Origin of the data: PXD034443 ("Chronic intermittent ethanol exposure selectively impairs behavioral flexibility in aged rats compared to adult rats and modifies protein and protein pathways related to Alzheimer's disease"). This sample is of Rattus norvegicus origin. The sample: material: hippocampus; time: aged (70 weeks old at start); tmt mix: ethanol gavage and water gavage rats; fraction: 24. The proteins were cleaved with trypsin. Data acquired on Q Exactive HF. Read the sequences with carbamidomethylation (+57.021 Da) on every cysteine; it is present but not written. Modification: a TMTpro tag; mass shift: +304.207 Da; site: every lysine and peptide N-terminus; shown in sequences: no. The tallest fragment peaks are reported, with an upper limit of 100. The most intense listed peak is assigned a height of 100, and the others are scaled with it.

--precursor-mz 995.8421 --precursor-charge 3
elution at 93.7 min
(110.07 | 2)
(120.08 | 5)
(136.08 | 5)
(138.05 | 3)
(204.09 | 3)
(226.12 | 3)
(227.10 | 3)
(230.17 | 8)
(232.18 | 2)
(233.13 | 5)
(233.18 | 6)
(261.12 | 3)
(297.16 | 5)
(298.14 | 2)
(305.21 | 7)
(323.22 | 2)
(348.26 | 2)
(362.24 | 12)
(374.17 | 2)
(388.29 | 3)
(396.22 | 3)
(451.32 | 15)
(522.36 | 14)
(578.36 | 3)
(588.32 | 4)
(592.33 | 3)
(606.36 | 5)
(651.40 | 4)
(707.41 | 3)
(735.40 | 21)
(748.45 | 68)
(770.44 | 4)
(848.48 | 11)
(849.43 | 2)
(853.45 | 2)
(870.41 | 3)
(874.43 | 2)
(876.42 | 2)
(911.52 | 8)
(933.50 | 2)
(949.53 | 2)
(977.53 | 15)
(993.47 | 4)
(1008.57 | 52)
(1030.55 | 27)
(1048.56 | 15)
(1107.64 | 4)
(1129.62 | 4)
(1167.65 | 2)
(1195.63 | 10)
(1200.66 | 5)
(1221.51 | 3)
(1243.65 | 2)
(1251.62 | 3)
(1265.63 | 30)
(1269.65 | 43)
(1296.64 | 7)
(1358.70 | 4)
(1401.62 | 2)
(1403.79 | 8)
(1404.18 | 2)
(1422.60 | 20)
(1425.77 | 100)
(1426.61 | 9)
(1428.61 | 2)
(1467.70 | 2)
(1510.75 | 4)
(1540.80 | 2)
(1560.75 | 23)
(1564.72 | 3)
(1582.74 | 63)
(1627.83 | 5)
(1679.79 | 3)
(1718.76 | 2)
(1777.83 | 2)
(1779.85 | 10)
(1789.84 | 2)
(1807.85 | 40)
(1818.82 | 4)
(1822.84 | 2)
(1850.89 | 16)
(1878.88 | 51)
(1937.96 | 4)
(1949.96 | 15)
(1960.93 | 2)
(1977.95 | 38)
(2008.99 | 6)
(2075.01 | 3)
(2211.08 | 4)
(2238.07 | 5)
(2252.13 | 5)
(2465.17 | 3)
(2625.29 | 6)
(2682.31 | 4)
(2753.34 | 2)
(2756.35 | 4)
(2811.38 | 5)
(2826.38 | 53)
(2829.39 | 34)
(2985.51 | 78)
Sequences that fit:
1. GPFELEAFYSDPQAVPYPEAK and a sodium ion in place of a proton (+21.982 Da), position not fixed by the fragments, 0.90
From protein: Heat shock protein 105 kDa (Hsph1, Q66HA8)
Residues: 438-458
Species: Rattus norvegicus
Measured neutral mass: 2984.504 Da
Ion assignments: [(120.08, "imm F"), (136.08, "imm Y"), (226.12, "int PQ"), (227.10, "int PE"), (233.13, "int PY-CO"), (261.12, "int PY"), (297.16, "int PQA"), (298.14, "int PEA"), (305.21, "intact tag"), (362.24, "b1"), (374.17, "int PFE"), (396.22, "int PQAV"), (451.32, "y1"), (522.36, "y2"), (578.36, "a3"), (606.36, "b3"), (651.40, "y3"), (707.41, "a4"), (735.40, "b4"), (748.45, "y4"), (848.48, "b5"), (911.52, "y5"), (949.53, "a6"), (977.53, "b6"), (1008.57, "y6"), (1030.55, "b7-H2O"), (1048.56, "b7"), (1107.64, "y7"), (1195.63, "b8"), (1358.70, "b9"), (1403.79, "y10"), (1540.80, "y11"), (1564.72, "b11-H2O"), (1582.74, "b11"), (1627.83, "y12"), (1679.79, "b12"), (1779.85, "a13"), (1789.84, "b13-H2O"), (1807.85, "b13"), (1850.89, "a14"), (1878.88, "b14"), (1937.96, "y14"), (1949.96, "a15"), (1960.93, "b15-NH3"), (1977.95, "b15"), (2008.99, "y15"), (2075.01, "b16"), (2238.07, "b17"), (2985.51, "p")]